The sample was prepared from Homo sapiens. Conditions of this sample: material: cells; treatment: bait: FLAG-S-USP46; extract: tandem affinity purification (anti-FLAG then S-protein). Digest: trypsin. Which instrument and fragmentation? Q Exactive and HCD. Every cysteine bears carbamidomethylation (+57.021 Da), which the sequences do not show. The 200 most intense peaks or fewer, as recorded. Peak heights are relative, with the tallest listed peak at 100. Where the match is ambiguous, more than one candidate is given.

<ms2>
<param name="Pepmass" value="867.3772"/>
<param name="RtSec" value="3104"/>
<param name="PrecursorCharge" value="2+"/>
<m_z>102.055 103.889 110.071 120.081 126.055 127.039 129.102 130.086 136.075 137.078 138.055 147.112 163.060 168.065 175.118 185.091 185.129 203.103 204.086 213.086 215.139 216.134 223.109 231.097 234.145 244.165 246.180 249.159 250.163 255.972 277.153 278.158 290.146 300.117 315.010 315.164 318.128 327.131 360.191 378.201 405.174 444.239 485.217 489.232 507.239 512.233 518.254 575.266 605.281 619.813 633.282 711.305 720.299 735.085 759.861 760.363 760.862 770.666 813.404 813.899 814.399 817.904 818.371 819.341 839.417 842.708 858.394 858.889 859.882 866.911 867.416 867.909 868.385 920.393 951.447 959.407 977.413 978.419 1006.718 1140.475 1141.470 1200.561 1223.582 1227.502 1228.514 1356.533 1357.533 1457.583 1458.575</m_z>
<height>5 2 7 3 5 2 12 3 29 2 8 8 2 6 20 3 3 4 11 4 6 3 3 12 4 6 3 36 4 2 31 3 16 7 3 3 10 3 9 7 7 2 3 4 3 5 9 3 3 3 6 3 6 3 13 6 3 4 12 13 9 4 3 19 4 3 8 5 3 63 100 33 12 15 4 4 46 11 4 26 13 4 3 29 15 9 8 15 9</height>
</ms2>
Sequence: YLTESYGTGQ(deam)DIDDR
ID confidence: 0.98
Mods: deamidation on Q10; Monoisotopic mass: 1732.7428 Da; Matched intensity: 51%; Bonds covered: 12 of 14; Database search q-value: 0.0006; Species: Homo sapiens; Measured neutral mass: 1732.740 Da; Stretches of unproven order: Y1-L2, G9-Q10
Assigned peaks: y1 at 175.12; y2 at 290.15; y3 at 405.17; y4 at 518.25; y5 at 633.28; y7 at 819.34; y8 at 920.39; y9 at 977.41; y10 at 1140.48; y11 at 1227.50; y12 at 1356.53; y13 at 1457.58; b2 at 277.15; b3 at 378.20; b4 at 507.24; y9-H2O at 959.41; y13-H2O++ at 720.30; b3-H2O at 360.19; b4-H2O at 489.23; a2 at 249.16; int. TE-CO at 203.10; int. TE-H2O at 213.09; int. LT at 215.14; int. TE at 231.10; int. TES-H2O at 300.12; int. TES at 318.13; E immonium at 102.06; Y immonium at 136.08; Y immonium iso1 at 137.08; a2 iso1 at 250.16; b2 iso1 at 278.16; y9 iso1 at 978.42; y10 iso1 at 1141.47; y11 iso1 at 1228.51; y12 iso1 at 1357.53; y13 iso1 at 1458.58